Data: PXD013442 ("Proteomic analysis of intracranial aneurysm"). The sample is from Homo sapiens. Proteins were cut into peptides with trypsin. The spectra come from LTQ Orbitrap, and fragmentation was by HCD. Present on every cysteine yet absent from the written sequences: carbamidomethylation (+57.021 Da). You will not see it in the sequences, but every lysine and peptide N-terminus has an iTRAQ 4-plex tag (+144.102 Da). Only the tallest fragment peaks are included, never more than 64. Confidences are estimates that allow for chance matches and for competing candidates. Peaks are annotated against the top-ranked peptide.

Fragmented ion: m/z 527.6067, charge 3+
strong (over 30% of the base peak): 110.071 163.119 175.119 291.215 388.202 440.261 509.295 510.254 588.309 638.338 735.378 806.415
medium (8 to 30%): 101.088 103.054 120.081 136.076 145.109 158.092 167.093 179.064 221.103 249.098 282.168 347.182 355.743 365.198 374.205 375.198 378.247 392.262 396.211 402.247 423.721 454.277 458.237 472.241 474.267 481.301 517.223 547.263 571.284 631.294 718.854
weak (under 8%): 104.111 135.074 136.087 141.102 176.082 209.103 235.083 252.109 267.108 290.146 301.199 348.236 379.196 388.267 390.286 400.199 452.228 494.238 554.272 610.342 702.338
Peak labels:
  175.119 y1
  375.198 y3
  474.267 y4
  588.309 y5
  735.378 y6
  806.415 y7
  472.241 y8++
  282.168 b1
  396.211 b2
  509.295 b3
  638.338 b4
  388.202 b5++
  423.721 b6++
  554.272 b8++
  158.092 y1-NH3
  571.284 y5-NH3
  379.196 b5-H2O++
  481.301 a3
  610.342 a4
  209.103 int HA
  249.098 int EH-H2O
  267.108 int EH
  494.238 int NLEH
  110.071 immonium H
  120.081 immonium F
  145.109 cleaved tag
Suggested sequence: HNLEHAFNVAER
Match probability: 99%
Mods: only the fixed ones
Elemental formula: C66[13C]3H105N22[15N]O20
Monoisotopic mass: 1579.7977 Da
Precursor error: +0.3 ppm
Intensity explained: 58%
Bonds covered: 10 of 11
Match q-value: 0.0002
Protein: Spectrin beta chain, erythrocytic (SPTB, P11277)
Location: 232-243
Observed mass: 1579.798 Da
Stretches of unproven order: A10-E11